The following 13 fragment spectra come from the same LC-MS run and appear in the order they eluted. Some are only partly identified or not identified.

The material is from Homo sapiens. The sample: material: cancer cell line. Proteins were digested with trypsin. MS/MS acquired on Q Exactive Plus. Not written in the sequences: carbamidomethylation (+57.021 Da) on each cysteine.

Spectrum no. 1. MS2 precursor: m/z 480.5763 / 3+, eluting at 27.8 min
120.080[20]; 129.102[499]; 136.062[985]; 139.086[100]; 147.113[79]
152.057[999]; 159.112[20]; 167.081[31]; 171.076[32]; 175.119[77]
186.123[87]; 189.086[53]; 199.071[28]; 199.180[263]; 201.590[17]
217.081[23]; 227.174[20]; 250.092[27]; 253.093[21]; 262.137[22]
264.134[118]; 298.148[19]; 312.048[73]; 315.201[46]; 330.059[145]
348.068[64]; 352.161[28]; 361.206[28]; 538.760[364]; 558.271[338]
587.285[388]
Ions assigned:
129.102,y1-H2O
147.113,y1
171.076,b4-NH3^2+
186.123,b2
262.137,y2
361.206,y3
587.285,b6
Possible sequences:
- KGGDQTS[Phospho]LLVVDK [medium]
- KGGDQT[Phospho]SLLVVDK [very low]

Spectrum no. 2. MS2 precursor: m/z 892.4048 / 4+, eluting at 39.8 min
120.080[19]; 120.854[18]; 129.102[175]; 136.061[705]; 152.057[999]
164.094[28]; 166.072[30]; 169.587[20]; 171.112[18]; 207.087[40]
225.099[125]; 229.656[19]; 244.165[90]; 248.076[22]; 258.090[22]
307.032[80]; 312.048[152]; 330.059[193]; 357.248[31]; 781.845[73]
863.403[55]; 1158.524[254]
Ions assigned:
120.080,imm(F)
129.102,y1-H2O
207.087,b2-H2O
225.099,b2
244.165,y2
781.845,y14^2+
1158.524,y11
Possible sequences:
- HSTIVLDTNDKES[Phospho]PTASKPCFPENESSPSSPK [very low]
- HST[Phospho]IVLDTNDKESPTASKPCFPENESSPSSPK [very low]
- HSTIVLDTNDKESPTAS[Phospho]KPCFPENESSPSSPK [very low]

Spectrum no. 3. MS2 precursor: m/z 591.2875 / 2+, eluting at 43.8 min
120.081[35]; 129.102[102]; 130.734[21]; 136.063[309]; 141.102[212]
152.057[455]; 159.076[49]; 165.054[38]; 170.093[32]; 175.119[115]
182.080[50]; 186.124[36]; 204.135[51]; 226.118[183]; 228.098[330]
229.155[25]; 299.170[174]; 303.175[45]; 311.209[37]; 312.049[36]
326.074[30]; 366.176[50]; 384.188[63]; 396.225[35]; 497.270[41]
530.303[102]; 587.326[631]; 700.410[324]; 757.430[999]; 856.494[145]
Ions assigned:
159.076,b2
175.119,y1
228.098,b3-H3PO4
303.175,y2
326.074,b3
384.188,b5-H3PO4
497.270,b6-H3PO4
530.303,y4
587.326,y5
700.410,y6
757.430,y7
856.494,y8
Possible sequences:
- TGS[Phospho]VGIGNLQR [fairly high]
- T[Phospho]GSVGIGNLQR [very low]
Formula: C45H81N16O19P; Error: +0.2 ppm; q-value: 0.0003; From protein: Plakophilin-4 (PKP4, Q99569); Residues the ladder does not order: T1-G2, N8-L9

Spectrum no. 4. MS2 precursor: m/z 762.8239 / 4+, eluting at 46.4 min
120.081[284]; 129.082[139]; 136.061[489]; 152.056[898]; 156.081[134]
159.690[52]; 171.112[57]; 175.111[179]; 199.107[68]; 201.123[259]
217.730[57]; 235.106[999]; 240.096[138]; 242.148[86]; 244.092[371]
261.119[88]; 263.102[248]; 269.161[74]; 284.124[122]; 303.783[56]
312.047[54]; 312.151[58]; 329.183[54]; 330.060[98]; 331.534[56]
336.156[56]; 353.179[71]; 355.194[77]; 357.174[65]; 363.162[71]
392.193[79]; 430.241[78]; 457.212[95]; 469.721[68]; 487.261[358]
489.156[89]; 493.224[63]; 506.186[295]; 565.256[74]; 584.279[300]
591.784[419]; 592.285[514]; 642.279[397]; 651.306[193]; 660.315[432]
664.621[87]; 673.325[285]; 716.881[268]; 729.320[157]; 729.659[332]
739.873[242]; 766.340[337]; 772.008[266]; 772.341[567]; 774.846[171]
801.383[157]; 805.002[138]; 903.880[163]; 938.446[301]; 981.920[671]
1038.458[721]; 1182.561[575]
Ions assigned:
120.081,imm(F)
201.123,int LS
235.106,a2
242.148,int IQ
244.092,int QD
263.102,b2
284.124,int EGP
329.183,int QLS
357.174,int QDI
363.162,a3
392.193,y8-H2O^2+
430.241,y4
469.721,y9^2+
487.261,y5
489.156,b4-NH3
506.186,b4
591.784,y11^2+
592.285,y11^2+ 13C
651.306,y12-H2O^2+
660.315,y12^2+
673.325,y7
729.320,b6-H2O
766.340,y14-NH3^2+
774.846,y14^2+
801.383,y8
903.880,y16^2+
938.446,y9
981.920,y18-H3PO4^2+
1038.458,y19-H3PO4^2+
1182.561,y11
Possible sequences:
- DFQDIQQLSS[Phospho]EENDHPFHQGEGPGTR [low]
- DFQDIQQLS[Phospho]SEENDHPFHQGEGPGTR [low]
From protein: Asialoglycoprotein receptor 2 (ASGR2, P07307)

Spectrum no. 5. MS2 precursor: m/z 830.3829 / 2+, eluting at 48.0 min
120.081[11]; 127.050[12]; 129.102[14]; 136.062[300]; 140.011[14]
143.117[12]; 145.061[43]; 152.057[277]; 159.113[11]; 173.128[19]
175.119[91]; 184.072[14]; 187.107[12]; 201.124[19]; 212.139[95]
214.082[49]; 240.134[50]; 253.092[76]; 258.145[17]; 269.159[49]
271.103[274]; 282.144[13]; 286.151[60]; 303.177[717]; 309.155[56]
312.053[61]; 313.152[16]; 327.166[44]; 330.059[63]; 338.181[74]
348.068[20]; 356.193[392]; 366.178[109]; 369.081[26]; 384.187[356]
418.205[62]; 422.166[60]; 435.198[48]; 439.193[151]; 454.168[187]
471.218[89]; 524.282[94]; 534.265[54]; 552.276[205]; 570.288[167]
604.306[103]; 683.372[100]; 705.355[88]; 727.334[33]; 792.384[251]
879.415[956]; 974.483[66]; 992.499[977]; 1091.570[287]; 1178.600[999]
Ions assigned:
127.050,b2-H2O
145.061,b2
159.113,int SV-CO
173.128,int IS-CO
175.119,y1
187.107,int SV
201.124,int IS
214.082,b3-H3PO4
240.134,int GIS-H2O
258.145,int GIS
271.103,b4-H3PO4
286.151,y2-NH3
303.177,y2
369.081,b4
384.187,b5-H3PO4
418.205,y3
471.218,b6-H3PO4
570.288,b7-H3PO4
604.306,y5
683.372,b8-H3PO4
705.355,y6
792.384,y7
879.415,y8
974.483,y9-H2O
992.499,y9
1091.570,y10
1178.600,y11
Possible sequences:
- SGS[Phospho]GISVISSTSVDQR [medium]
- S[Phospho]GSGISVISSTSVDQR [very low]
From protein: Intersectin-1 (ITSN1, Q15811)

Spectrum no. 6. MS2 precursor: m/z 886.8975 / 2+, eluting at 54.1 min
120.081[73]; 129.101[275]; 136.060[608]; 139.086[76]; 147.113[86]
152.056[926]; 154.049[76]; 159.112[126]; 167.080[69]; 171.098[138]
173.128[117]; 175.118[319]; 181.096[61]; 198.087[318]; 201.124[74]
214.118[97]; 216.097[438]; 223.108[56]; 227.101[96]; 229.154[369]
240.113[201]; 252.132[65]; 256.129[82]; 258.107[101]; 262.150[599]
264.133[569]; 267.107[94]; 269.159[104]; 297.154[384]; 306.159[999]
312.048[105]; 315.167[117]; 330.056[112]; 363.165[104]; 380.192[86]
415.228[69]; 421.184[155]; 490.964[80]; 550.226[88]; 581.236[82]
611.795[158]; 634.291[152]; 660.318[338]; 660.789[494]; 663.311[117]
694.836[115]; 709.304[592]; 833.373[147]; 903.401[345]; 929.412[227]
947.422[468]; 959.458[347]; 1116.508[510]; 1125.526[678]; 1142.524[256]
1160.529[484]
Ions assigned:
175.118,y1
198.087,b3-H2O
216.097,b3
297.154,b4-H2O
306.159,y2
315.167,b4
421.184,y3
550.226,y4
663.311,y5
833.373,y7-H3PO4
947.422,y8-H3PO4
1160.529,y10-H3PO4
Possible sequences:
- GASVSINVNTS[Phospho]LEDMR [low]
- GASVSINVNT[Phospho]SLEDMR [low]
From protein: Solute carrier family 26 member 6 (SLC26A6, Q9BXS9)

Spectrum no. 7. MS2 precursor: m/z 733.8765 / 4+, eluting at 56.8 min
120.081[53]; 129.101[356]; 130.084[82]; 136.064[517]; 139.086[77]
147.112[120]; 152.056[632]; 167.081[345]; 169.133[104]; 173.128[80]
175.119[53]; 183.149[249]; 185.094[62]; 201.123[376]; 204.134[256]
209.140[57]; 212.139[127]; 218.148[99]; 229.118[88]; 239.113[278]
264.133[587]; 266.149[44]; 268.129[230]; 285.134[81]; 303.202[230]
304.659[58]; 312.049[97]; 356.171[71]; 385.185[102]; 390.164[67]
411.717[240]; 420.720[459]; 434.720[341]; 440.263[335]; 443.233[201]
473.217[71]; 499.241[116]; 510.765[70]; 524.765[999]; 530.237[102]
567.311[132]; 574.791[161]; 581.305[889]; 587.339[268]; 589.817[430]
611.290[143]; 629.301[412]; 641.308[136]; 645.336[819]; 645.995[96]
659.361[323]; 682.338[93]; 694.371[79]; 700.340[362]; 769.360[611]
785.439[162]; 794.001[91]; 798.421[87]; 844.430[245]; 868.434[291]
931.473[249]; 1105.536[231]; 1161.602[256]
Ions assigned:
129.101,y1-H2O
130.084,y1-NH3
147.112,y1
201.123,y2-NH3
218.148,y2
390.164,int PEY
443.233,b8^2+
524.765,b9^2+
581.305,b10^2+
645.336,b11^2+
659.361,b6
785.439,y7
1161.602,b10
Possible sequences:
- TGHILHPEYLQPLPSTPVS[Phospho]PIELDAK [low]
- TGHILHPEYLQPLPS[Phospho]TPVSPIELDAK [very low]
- TGHILHPEYLQPLPST[Phospho]PVSPIELDAK [very low]
From protein: Zinc finger protein 503 (ZNF503, Q96F45)

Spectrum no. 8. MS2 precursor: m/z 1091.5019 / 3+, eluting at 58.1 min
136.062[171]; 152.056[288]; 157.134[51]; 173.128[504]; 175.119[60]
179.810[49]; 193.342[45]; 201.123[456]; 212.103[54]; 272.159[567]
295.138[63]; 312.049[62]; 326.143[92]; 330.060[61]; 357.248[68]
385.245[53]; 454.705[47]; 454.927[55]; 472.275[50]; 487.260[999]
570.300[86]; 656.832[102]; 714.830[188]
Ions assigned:
173.128,a2
175.119,y1
201.123,b2
212.103,int PGG
272.159,b3
357.248,a4
385.245,b4
472.275,b5
487.260,y5
570.300,y6-H3PO4
714.830,y14^2+
Possible sequences:
- TVAISDAAQLPHDYCTTPGGTLFSTT[Phospho]PGGTR [low]
- TVAISDAAQLPHDYCTTPGGTLFS[Phospho]TTPGGTR [very low]
- TVAISDAAQLPHDYCTTPGGTLFST[Phospho]TPGGTR [very low]
From protein: Eukaryotic translation initiation factor 4E-binding protein 2 (EIF4EBP2, Q13542)

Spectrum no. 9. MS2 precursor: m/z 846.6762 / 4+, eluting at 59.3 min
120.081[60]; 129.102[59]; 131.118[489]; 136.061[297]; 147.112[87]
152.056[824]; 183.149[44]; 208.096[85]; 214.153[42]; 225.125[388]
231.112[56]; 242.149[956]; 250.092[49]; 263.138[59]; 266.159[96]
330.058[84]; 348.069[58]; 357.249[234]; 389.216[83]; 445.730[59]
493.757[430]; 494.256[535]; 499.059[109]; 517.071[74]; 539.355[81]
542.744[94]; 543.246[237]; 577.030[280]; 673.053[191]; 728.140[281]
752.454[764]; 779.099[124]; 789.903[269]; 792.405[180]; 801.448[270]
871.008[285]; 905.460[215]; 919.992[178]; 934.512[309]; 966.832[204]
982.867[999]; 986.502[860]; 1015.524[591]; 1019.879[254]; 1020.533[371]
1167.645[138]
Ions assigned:
120.081,imm(F)
129.102,y1-H2O
147.112,y1
214.153,a2
225.125,b2-NH3
242.149,b2
357.249,y3
389.216,b3
539.355,y5-H3PO4
752.454,y13-H3PO4^2+
801.448,y13^2+
919.992,y16-H3PO4^2+
Possible sequences:
- IQFTSLYHKEEAPAS[Phospho]PLRPLYPQIS[Phospho]PLK [medium]

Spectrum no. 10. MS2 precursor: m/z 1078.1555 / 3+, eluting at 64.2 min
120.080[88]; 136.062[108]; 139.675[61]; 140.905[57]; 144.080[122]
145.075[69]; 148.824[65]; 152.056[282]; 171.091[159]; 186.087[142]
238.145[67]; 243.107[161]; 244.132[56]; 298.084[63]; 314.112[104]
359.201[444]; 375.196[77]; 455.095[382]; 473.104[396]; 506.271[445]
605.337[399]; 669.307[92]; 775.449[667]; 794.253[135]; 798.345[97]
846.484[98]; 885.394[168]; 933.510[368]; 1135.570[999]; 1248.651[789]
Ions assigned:
120.080,imm(F)
186.087,b2
243.107,b3
359.201,y3
506.271,y4
605.337,y5
775.449,y7
846.484,y8
933.510,y9
1135.570,y11
1248.651,y12
Possible sequences:
- GQGIAAQMGHFSGSSGNMS[Phospho]VLSDSAGIVFPSR [very low]
- GQGIAAQMGHFS[Phospho]GSSGNMSVLSDSAGIVFPSR [very low]
- GQGIAAQMGHFSGS[Phospho]SGNMSVLSDSAGIVFPSR [very low]
- GQGIAAQMGHFSGSS[Phospho]GNMSVLSDSAGIVFPSR [very low]
From protein: NHS-like protein 1 (NHSL1, Q5SYE7)

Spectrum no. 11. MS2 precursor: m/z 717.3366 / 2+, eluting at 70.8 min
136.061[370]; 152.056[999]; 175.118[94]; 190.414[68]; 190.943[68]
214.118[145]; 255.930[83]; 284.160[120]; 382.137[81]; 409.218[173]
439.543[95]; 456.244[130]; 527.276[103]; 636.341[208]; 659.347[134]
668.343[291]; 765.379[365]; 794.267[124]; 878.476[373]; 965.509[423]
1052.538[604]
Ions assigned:
175.118,y1
284.160,b3-H3PO4
382.137,b3
409.218,y3
636.341,y5
668.343,prec-H3PO4^2+
765.379,y6
878.476,y7
965.509,y8
1052.538,y9
Possible sequences:
- S[Phospho]LTSSLENIFSR [fairly high]
Formula: C58H97N16O24P; Error: -0.9 ppm; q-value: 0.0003; From protein: TBC1 domain family member 4 (TBC1D4, O60343); Residues the ladder does not order: S1-T3, N8-I9, F10-S11

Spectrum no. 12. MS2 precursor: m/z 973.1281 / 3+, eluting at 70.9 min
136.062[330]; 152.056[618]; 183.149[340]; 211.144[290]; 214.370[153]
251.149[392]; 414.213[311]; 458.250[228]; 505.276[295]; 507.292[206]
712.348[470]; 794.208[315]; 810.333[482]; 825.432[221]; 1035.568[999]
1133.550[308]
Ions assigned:
183.149,int PL-CO
211.144,int PL
251.149,b2
414.213,b3
458.250,y3
712.348,y6-H3PO4
810.333,y6
825.432,y7-H3PO4
1035.568,y9-H3PO4
1133.550,y9
Possible sequences:
- LHYTPPLQS[Phospho]PIIDNDPLLGQS[Phospho]PWR [low]
- LHYT[Phospho]PPLQSPIIDNDPLLGQS[Phospho]PWR [very low]
From protein: Protein lin-9 homolog (LIN9, Q5TKA1)

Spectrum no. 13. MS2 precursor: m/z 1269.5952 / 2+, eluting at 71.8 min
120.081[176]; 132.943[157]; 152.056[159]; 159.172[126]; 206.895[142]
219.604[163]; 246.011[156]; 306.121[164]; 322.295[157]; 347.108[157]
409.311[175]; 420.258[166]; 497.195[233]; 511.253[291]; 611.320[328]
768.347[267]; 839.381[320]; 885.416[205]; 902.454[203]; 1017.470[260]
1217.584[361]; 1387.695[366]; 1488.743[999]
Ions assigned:
511.253,b6-H3PO4
611.320,y5
768.347,b9-H3PO4
839.381,b10-H3PO4
885.416,y7-NH3
902.454,y7
1017.470,y8
1217.584,y10
1387.695,y12
1488.743,y13
Possible sequences:
- VS[Phospho]LGGDGAEAITGLTVDQYGMLYK [fairly high]
Formula: C108H173N26O40PS; Error: -0.1 ppm; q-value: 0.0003; From protein: Ataxin-1-like (ATXN1L, P0C7T5); Residues the ladder does not order: V1-I11, G13-L14, T15-V16, Q18-Y19, G20-K24